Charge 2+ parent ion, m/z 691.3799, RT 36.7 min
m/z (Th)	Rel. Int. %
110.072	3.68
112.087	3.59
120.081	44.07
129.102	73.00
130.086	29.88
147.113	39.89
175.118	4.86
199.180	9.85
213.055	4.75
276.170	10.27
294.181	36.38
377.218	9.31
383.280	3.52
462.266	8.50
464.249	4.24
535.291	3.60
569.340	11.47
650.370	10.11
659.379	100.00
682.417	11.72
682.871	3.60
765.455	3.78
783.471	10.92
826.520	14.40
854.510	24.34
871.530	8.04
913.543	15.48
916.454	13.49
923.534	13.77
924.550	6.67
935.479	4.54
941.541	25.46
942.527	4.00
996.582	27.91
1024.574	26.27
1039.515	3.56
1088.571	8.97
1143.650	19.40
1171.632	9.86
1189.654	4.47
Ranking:
1. IIRGELTASM(+15.99)FK - 0.99
Elemental formula: C61H104N16O18S
Theoretical neutral mass: 1380.7435 Da
Error: +1.2 ppm
Explained intensity: 80%
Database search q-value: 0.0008
Precursor neutral mass: 1380.745 Da
Order taken from the database: I1-R3, G4-E5
Matched peaks: 112.087 is imm. R-NH3; 120.081 is imm. F; 129.102 is y1-H2O; 130.086 is y1-NH3; 147.113 is y1; 199.180 is a2; 276.170 is y2-H2O; 294.181 is y2; 377.218 is y3-CH4SO; 383.280 is b3; 462.266 is b9-H2O++; 464.249 is y4-CH4SO; 535.291 is y5-CH4SO; 569.340 is b5; 659.379 is precursor-CH4SO++; 682.417 is b6; 682.871 is precursor-NH3++; 765.455 is b7-H2O; 783.471 is b7; 854.510 is b8; 913.543 is a9; 923.534 is b9-H2O; 935.479 is y9-CH4SO; 941.541 is b9; 1024.574 is b10-CH4SO; 1088.571 is b10

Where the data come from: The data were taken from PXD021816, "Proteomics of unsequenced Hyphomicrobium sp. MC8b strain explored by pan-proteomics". Organism of origin: Hyphomicrobium sp. MC8b. Sample details: strain: MC8b; material: cells; medium: mineral minimal medium; time: exponential phase; genome: PRJEB40967. Protein cleavage by trypsin. Note that the instrument was Q Exactive HF.